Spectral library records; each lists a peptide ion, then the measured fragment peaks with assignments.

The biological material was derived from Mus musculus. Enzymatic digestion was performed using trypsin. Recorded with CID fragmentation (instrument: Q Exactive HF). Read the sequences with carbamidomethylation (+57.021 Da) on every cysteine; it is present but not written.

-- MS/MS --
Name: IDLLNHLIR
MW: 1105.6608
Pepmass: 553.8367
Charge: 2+
| peak_mz | Rel. Int. | label |
| ----- | ----- | ----- |
| 199.1810 | 2 |  |
| 221.0895 | 2 |  |
| 224.1104 | 2 |  |
| 229.1153 | 3 | b2 |
| 288.2013 | 6 | y2 |
| 314.2004 | 2 |  |
| 314.2104 | 2 | a3 |
| 342.1999 | 11 | b3 |
| 348.1673 | 4 |  |
| 352.1866 | 2 |  |
| 353.7293 | 2 |  |
| 362.1912 | 2 |  |
| 365.1898 | 5 | internal LNH |
| 365.2030 | 3 |  |
| 401.2863 | 16 | y3 |
| 411.2220 | 2 |  |
| 411.2687 | 3 |  |
| 439.7850 | 13 | y7++ |
| 451.2947 | 2 |  |
| 456.2453 | 5 | internal DLLN |
| 461.2560 | 2 |  |
| 478.2794 | 7 | internal LLNH |
| 488.7925 | 3 |  |
| 538.3463 | 44 | y4 |
| 544.8357 | 3 | precursor-H2O++ |
| 549.3416 | 2 |  |
| 563.3610 | 2 |  |
| 565.3065 | 2 |  |
| 591.3618 | 5 |  |
| 592.3564 | 3 |  |
| 593.3018 | 4 |  |
| 600.3202 | 3 |  |
| 600.3449 | 2 |  |
| 611.4305 | 3 |  |
| 618.3303 | 6 |  |
| 635.3596 | 11 | y5-NH3 |
| 646.3333 | 2 |  |
| 651.3760 | 3 |  |
| 652.3900 | 100 | y5 |
| 662.4041 | 2 |  |
| 663.3577 | 4 |  |
| 678.3945 | 6 | a6 |
| 706.3786 | 2 | b6 |
| 706.4337 | 10 |  |
| 707.3910 | 6 |  |
| 747.4707 | 2 |  |
| 748.4449 | 10 | y6-NH3 |
| 750.4496 | 3 |  |
| 765.4736 | 78 | y6 |
| 775.4459 | 6 |  |
| 791.4742 | 10 | a7 |
| 819.4740 | 3 | b7 |
| 819.5225 | 2 |  |
| 820.4800 | 3 | b7 M+1 |
| 861.5330 | 4 | y7-NH3 |
| 878.5595 | 54 | y7 |
| 933.5547 | 2 |  |
| 976.5582 | 5 | y8-NH3 |
| 993.5820 | 87 | y8 |
| 994.6053 | 8 |  |
| 996.5897 | 3 |  |
| 1003.5730 | 2 |  |
| 1089.6461 | 8 |  |
| 1106.6688 | 35 | precursor |
P(correct): 99%

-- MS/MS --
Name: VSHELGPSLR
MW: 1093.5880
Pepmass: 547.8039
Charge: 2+
| peak_mz | Rel. Int. | label |
| ----- | ----- | ----- |
| 235.1068 | 10 |  |
| 262.1515 | 26 |  |
| 271.1401 | 8 |  |
| 324.1647 | 18 | b3 |
| 326.1696 | 7 |  |
| 326.1798 | 7 |  |
| 334.6693 | 17 |  |
| 354.1426 | 10 | internal SHE |
| 357.2114 | 8 |  |
| 377.1858 | 11 |  |
| 407.1969 | 8 |  |
| 410.2061 | 6 |  |
| 414.1994 | 7 |  |
| 430.6780 | 8 |  |
| 441.7295 | 10 |  |
| 449.2165 | 8 |  |
| 453.2094 | 15 | b4 |
| 466.2324 | 8 |  |
| 472.2878 | 7 | y4 |
| 474.2291 | 41 |  |
| 494.2735 | 6 |  |
| 496.2232 | 10 |  |
| 498.2666 | 20 | y9++ |
| 511.2398 | 22 |  |
| 529.3077 | 38 | y5 |
| 536.1886 | 7 |  |
| 539.2429 | 13 |  |
| 543.7708 | 6 |  |
| 554.2550 | 11 |  |
| 566.2468 | 8 |  |
| 571.2840 | 100 |  |
| 586.3146 | 11 |  |
| 604.2811 | 10 |  |
| 630.3353 | 6 |  |
| 632.2814 | 19 |  |
| 633.3018 | 10 |  |
| 634.2737 | 7 |  |
| 642.3750 | 9 |  |
| 642.3923 | 63 | y6 |
| 649.3137 | 9 |  |
| 650.3665 | 7 |  |
| 668.3361 | 94 |  |
| 674.2855 | 9 |  |
| 676.3434 | 10 |  |
| 698.3585 | 10 |  |
| 705.3320 | 19 |  |
| 747.3666 | 8 |  |
| 771.4360 | 71 | y7 |
| 777.3765 | 15 |  |
| 788.4241 | 8 |  |
| 791.3948 | 10 |  |
| 820.3723 | 13 |  |
| 855.4140 | 8 |  |
| 908.4977 | 38 | y8 |
| 965.4490 | 11 |  |
| 976.5117 | 20 |  |
| 989.4299 | 12 |  |
| 990.4589 | 10 |  |
| 995.5267 | 20 | y9 |
| 1032.5632 | 8 |  |
| 1039.4890 | 8 |  |
| 1052.4523 | 7 |  |
| 1093.4968 | 22 |  |
| 1094.5898 | 70 | precursor |
P(correct): 99%

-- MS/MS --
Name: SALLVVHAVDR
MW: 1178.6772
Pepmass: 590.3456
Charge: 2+
| peak_mz | Rel. Int. | label |
| ----- | ----- | ----- |
| 209.1409 | 2 |  |
| 227.1761 | 4 | internal LL |
| 244.1616 | 2 | a3 |
| 272.1573 | 15 | b3 |
| 272.1719 | 3 |  |
| 299.1593 | 3 | y5++ |
| 299.6590 | 5 |  |
| 308.1725 | 5 | internal VHA |
| 312.2279 | 3 | internal LVV |
| 327.2489 | 2 |  |
| 336.1998 | 5 |  |
| 337.1714 | 2 |  |
| 339.1861 | 3 |  |
| 343.1617 | 2 |  |
| 348.6932 | 12 | y6++ |
| 354.6783 | 2 |  |
| 357.2504 | 4 | a4 |
| 380.7086 | 2 |  |
| 381.2158 | 2 |  |
| 385.2449 | 26 | b4 |
| 398.2259 | 7 | y7++ |
| 407.2346 | 2 |  |
| 421.2709 | 3 |  |
| 423.2050 | 4 |  |
| 424.2189 | 2 |  |
| 439.2914 | 4 |  |
| 451.7573 | 2 |  |
| 457.3174 | 2 |  |
| 460.2545 | 20 | y4 |
| 481.2079 | 3 |  |
| 484.3150 | 20 | b5 |
| 496.3518 | 3 |  |
| 520.3268 | 4 |  |
| 546.8307 | 2 | y10++ |
| 547.8278 | 2 |  |
| 579.2807 | 17 |  |
| 583.3773 | 3 | b6 |
| 597.3098 | 72 | y5 |
| 608.2845 | 10 |  |
| 636.3501 | 3 |  |
| 676.4213 | 3 |  |
| 678.3732 | 3 | y6-H2O |
| 679.3481 | 13 | y6-NH3 |
| 696.3771 | 100 | y6 |
| 696.3933 | 13 |  |
| 707.3573 | 4 |  |
| 720.4427 | 6 | b7 |
| 734.4111 | 3 |  |
| 773.4622 | 2 | b8-H2O |
| 778.4284 | 6 | y7-NH3 |
| 791.4756 | 3 | b8 |
| 795.4469 | 92 | y7 |
| 806.4218 | 8 |  |
| 807.4005 | 2 |  |
| 840.4891 | 4 |  |
| 847.5136 | 4 |  |
| 891.5062 | 4 | y8-NH3 |
| 908.5336 | 49 | y8 |
| 909.5582 | 7 |  |
| 913.5984 | 2 |  |
| 1021.6168 | 10 | y9 |
| 1021.6237 | 8 |  |
| 1160.6731 | 9 |  |
| 1178.6841 | 46 |  |
P(correct): 99%

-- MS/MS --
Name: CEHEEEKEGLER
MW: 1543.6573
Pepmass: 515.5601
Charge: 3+
| peak_mz | Rel. Int. | label |
| ----- | ----- | ----- |
| 250.1178 | 18 |  |
| 270.1282 | 16 |  |
| 287.1294 | 20 | y2-NH3 |
| 295.1040 | 18 |  |
| 300.1510 | 16 |  |
| 300.1673 | 18 |  |
| 317.1872 | 14 |  |
| 348.1611 | 19 |  |
| 370.6750 | 25 |  |
| 409.1222 | 23 | b3-H2O |
| 410.1133 | 17 |  |
| 413.1984 | 27 |  |
| 417.2479 | 20 | y3 |
| 419.1985 | 22 | y10+++ |
| 419.2113 | 32 |  |
| 427.1370 | 19 | b3 |
| 428.9715 | 21 |  |
| 429.5181 | 22 |  |
| 440.1728 | 14 |  |
| 447.2032 | 17 |  |
| 453.6706 | 22 |  |
| 459.2773 | 18 |  |
| 462.5484 | 19 |  |
| 467.5375 | 23 |  |
| 473.1883 | 22 |  |
| 474.2655 | 100 | y4 |
| 474.5476 | 14 |  |
| 495.2271 | 15 |  |
| 495.5571 | 15 |  |
| 500.2598 | 21 |  |
| 509.8866 | 20 | precursor-NH3+++ |
| 510.5497 | 17 |  |
| 517.2382 | 19 |  |
| 522.2065 | 17 |  |
| 527.2021 | 15 | b8-H2O++ |
| 527.7076 | 18 | b8-H2O++ M+1 |
| 528.2421 | 16 |  |
| 556.1775 | 19 | b4 |
| 556.2957 | 19 |  |
| 560.2735 | 24 |  |
| 576.3166 | 15 |  |
| 580.3271 | 15 |  |
| 584.2514 | 23 |  |
| 593.9551 | 18 |  |
| 600.3066 | 19 |  |
| 603.3128 | 63 | y5 |
| 607.2958 | 15 |  |
| 619.2844 | 17 | y10-H2O++ |
| 622.2715 | 16 |  |
| 628.2988 | 18 | y10++ |
| 656.2778 | 27 |  |
| 657.2315 | 16 |  |
| 662.2452 | 16 |  |
| 667.2151 | 27 | b5-H2O |
| 682.8311 | 20 |  |
| 707.3439 | 16 |  |
| 731.4048 | 16 | y6 |
| 769.2478 | 14 |  |
| 782.3348 | 17 |  |
| 796.2563 | 16 | b6-H2O |
| 814.2611 | 17 | b6 |
| 874.4321 | 20 |  |
| 989.4949 | 39 | y8 |
| 1071.4181 | 14 | b8 |
P(correct): 99%